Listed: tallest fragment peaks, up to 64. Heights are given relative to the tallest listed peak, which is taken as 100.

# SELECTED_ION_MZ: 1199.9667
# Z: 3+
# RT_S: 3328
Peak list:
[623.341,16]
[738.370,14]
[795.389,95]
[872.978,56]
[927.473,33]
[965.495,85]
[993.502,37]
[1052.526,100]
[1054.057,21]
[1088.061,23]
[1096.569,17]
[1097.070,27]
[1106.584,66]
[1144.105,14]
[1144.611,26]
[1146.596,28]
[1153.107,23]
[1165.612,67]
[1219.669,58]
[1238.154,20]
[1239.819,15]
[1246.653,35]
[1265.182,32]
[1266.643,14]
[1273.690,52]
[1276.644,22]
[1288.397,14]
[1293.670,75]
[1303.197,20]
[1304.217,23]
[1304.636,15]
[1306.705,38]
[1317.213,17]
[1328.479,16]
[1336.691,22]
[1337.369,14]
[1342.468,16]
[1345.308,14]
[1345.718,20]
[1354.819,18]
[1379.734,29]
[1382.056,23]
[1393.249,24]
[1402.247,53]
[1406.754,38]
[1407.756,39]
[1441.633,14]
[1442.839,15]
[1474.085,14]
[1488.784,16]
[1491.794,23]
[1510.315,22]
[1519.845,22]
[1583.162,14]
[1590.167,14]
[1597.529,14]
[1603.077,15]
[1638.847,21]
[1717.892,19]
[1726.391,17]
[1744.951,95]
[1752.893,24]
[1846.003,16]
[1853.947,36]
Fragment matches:
  623.341 y_5
  738.370 y_6 +D
  795.389 y_7 +G
  965.495 y_9 +GI
  1052.526 y_10 +S
  1165.612 y_11 +L
  1293.670 y_12 +Q
  1406.754 y_13 +L
  1519.845 y_14 +L
  1744.951 y_16 +PQ
  872.978 y_16 2+
  1846.003 y_17 +T
  1054.057 y_19 2+ +FN
  1146.596 y_22 2+ +GGA
  1246.653 y_24 2+ +LS
  1303.197 y_25 2+ +I
  993.502 b_9
  1106.584 b_10 +I
  1219.669 b_11 +L
  1306.705 b_12 +S
  1491.794 b_15 +GGA
  1638.847 b_16 +F
  1752.893 b_17 +N
  1853.947 b_18 +T
  927.473 b_18 2+
  1096.569 b_21 2+ +PQL
  1153.107 b_22 2+ +L
  1273.690 b_24 2+ +QL
  1317.213 b_25 2+ +S
  1345.718 b_26 2+ +G
  1402.247 b_27 2+ +I
  1726.391 b_33 2+
  1276.644 y_12-NH3
  1238.154 y_24-NH3 2+
  1088.061 b_21-NH3 2+
  1144.105 b_22-H2O 2+
  1144.611 b_22-NH3 2+
  1265.182 b_24-NH3 2+
  1393.249 b_27-H2O 2+
  1717.892 b_33-NH3 2+
  1097.070 b_21 2+ M+1
  1407.756 y_13 M+1
Candidates, best first:
* LHTIDANEVILSGGAFNTPQLLQLSGIGDSEFLK (almost certain)
Modified residues: none | Chemical formula: C161H257N41O52 | Calculated monoisotopic mass: 3596.8726 Da | Source protein: Oxygen-dependent choline dehydrogenase (betA, P60336) | Location: 248-281 | Observed mass: 3596.878 Da | Stretches of unproven order: L1-V9, G13-A15, P19-Q20, S30-L33

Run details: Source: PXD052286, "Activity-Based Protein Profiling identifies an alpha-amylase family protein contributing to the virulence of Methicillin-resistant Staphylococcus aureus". The sample analysed here came from Staphylococcus aureus. Activity-based protein profiling was used to find active retaining glycosidases in methicillin-resistant Staphylococcus aureus as possible drug targets. Live USA300 JE2 cells were labelled with a cocktail of three biotinylated glycosidase probes or with DMSO vehicle, in three biological replicates, and the probe-bound proteins were enriched on streptavidin and identified by LC-MS/MS. Candidate enzymes were then tested by CRISPRi silencing for growth, biofilm formation and virulence. Recorded for this sample: strain: USA300 JE2; material: cells; medium: tryptic soy agar with 100 mM MgCl2; time: 24 h growth; extract: streptavidin enrichment of probe-labelled proteins. The digesting enzyme was trypsin. These are CID spectra acquired on LTQ Orbitrap.